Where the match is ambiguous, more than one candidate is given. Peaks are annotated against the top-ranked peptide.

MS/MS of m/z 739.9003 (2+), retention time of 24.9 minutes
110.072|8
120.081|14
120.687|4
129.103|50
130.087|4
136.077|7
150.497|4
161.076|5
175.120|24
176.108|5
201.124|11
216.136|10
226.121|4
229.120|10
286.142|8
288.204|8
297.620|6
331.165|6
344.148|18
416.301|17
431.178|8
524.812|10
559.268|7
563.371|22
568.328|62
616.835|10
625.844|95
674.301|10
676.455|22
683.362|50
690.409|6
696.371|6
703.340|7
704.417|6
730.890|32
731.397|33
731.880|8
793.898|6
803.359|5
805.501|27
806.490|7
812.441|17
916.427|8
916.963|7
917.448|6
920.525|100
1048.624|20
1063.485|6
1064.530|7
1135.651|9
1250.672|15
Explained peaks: Imm-F (120.081) | y_1+ (175.120) | a_2+ (201.124) | int(SK) (216.136) | b_2+ (229.120) | y_2+ (288.204) | int(DSK) (331.165) | b_3+ (344.148) | y_3+ (416.301) | b_4+ (431.178) | y_8++ (524.812) | b_5+ (559.268) | y_4+ (563.371) | y_9++ (568.328) | y_10-H2O++ (616.835) | y_10++ (625.844) | b_6+ (674.301) | y_5+ (676.455) | y_11++ (683.362) | p-H2O++ (730.890) | p-NH3++ (731.397) | y_6+ (805.501) | b_8+ (916.427) | y_7+ (920.525) | y_8+ (1048.624) | b_9+ (1063.485) | y_9+ (1135.651) | y_10+ (1250.672)
Sequence: LDDSKDELFKLR, probability 99%
Explained intensity: 78%
Protein match: Large ribosomal subunit protein uL29 (rpmC, A0A1M6G8I7)
Position in protein: 18-29

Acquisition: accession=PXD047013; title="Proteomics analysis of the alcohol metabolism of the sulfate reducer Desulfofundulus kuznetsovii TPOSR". Sample organism: Desulfofundulus sp. TPOSR. Enzyme: trypsin. Instrument: Orbitrap Exploris 480 (fragmentation by HCD).